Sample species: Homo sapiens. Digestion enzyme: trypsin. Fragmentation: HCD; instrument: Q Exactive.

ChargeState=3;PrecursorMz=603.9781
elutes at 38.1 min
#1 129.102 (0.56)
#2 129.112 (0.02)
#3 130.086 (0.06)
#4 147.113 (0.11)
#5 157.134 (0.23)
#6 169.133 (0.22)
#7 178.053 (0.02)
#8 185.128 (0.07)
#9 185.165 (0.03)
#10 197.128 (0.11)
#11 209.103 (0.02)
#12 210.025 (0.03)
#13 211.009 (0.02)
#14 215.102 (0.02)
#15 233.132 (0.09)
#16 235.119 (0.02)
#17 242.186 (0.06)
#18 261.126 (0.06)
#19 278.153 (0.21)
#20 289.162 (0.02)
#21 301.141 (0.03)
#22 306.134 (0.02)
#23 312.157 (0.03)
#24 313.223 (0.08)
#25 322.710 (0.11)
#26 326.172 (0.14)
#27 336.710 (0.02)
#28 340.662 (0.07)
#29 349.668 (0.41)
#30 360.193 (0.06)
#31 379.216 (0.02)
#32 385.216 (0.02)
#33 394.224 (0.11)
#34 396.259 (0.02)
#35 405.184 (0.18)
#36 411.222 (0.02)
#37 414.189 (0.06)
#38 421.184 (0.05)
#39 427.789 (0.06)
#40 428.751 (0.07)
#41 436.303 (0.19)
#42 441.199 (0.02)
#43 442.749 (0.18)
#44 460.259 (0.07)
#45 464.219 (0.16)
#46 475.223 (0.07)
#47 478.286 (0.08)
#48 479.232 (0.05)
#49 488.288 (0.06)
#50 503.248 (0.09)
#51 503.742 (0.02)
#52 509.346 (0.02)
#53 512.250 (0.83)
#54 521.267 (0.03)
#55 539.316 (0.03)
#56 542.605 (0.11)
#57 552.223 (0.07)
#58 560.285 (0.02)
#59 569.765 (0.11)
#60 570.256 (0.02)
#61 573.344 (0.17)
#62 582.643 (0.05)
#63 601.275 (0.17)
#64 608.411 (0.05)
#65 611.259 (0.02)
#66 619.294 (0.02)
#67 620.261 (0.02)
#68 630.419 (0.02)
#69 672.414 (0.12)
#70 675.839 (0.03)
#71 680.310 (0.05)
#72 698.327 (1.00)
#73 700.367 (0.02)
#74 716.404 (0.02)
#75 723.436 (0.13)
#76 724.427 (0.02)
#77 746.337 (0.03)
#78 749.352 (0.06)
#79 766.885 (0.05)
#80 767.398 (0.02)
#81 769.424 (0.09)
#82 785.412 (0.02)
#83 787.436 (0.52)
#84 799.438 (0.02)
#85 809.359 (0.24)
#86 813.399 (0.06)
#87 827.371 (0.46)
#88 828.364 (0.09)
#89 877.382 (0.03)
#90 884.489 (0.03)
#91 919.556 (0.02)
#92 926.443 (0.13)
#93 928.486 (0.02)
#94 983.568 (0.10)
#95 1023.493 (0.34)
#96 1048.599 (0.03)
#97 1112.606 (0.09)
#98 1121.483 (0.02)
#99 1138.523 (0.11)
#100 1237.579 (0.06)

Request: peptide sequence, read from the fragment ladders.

With m/z 603.9781 and charge 3+, the precursor has a neutral mass of 1808.912 Da.

y fragments, read from the C-terminus, starting with one water and one proton (19.018):
y1 147.113: +128.095 = K
y2 278.153: +131.040 = M
y(n) 464.219: +186.066 = a gap that could be W, or A + D, or E + G
y(n) 601.275: +137.056 = H
y(n) 698.327: +97.052 = P
y(n) 827.371: +129.044 = E
y(n) 926.443: +99.072 = V
y(n) 1023.493: +97.050 = P
y(n) 1138.523: +115.030 = D
y(n) 1237.579: +99.056 = V
Step from the final y ion to the whole peptide (MH+): 572.34 = a stretch of undetermined residues

b series | from N-terminus | start H+ (1.007):
b2 185.128: +184.121 = a gap that could be A + L/I
b3 313.223: +128.095 = K
b4 460.259: +147.036 = M(+15.99)
b5 573.344: +113.085 = L/I
b6 672.414: +99.070 = V
b7 787.436: +115.022 = D
b8 884.489: +97.053 = P
b9 983.568: +99.079 = V
b10 1112.606: +129.038 = E

Reading, N- to C-terminus: <184.121>KM(ox)LVDPVEPH<186.066>MK (unresolved stretches are given as masses). Any L could be I.

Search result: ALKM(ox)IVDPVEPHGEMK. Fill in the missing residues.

184.121 Da is AL, whose residues add up to 184.121.
186.066 Da is GE, whose residues add up to 186.064.
Peptide mass: 1808.916 Da (calculated).

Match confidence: 99%
Ions assigned:
* 698.327 = y6+
* 512.250 = y9++
* 129.102 = y1-H2O+
* 787.436 = b7+
* 827.371 = y7+
* 349.668 = y6++
* 1023.493 = y9+
* 809.359 = y7-H2O+
* 157.134 = a2+
* 169.133 = int. PV-CO
* 278.153 = y2+
* 442.749 = b8++
* 405.184 = y7-H2O++
* 601.275 = y5+
* 573.344 = b5+
* 464.219 = y4+
* 326.172 = int. PVE
* 926.443 = y8+
* 723.436 = b7-CH4SO+
* 672.414 = b6+
* 147.113 = y1+
* 197.128 = int. PV
* 394.224 = b7++
* 1138.523 = y10+
* 542.605 = y14+++
* 569.765 = y10++
* 983.568 = b9+
* 503.248 = y9-H2O++
* 1112.606 = b10+
* 769.424 = b7-H2O+
* 313.223 = b3+
* 185.128 = b2+
* 460.259 = b4+
* 475.223 = int. M(ox)IVD
* 552.223 = int. PHGEM
* 340.662 = y6-H2O++
* 130.086 = y1-NH3+
* 488.288 = int. KM(ox)IV
* 749.352 = y13++
* 414.189 = y7++
* 360.193 = int. M(ox)IV
* 242.186 = int. LK
* 1237.579 = y11+
* 261.126 = y2-NH3+
* 813.399 = y14++
* 421.184 = int. EPHG
* 582.643 = prec-CH4SO+++
* 766.885 = b14++
* 608.411 = b6-CH4SO+
* 680.310 = y6-H2O+
* 312.157 = int. VDP
* 884.489 = b8+
* 1048.599 = b10-CH4SO+
* 301.141 = y5++
* 675.839 = y12++
* 215.102 = int. VD
* 509.346 = b5-CH4SO+
* 1121.483 = y10-NH3+
* 396.259 = b4-CH4SO+
* 919.556 = b9-CH4SO+
* 385.216 = b7-H2O++
* 411.222 = int. VDPV
* 619.294 = y11++
* 235.119 = int. PH
* 503.742 = y9-NH3++
* 336.710 = b6++
* 441.199 = int. DPVE
* 560.285 = int. PVEPH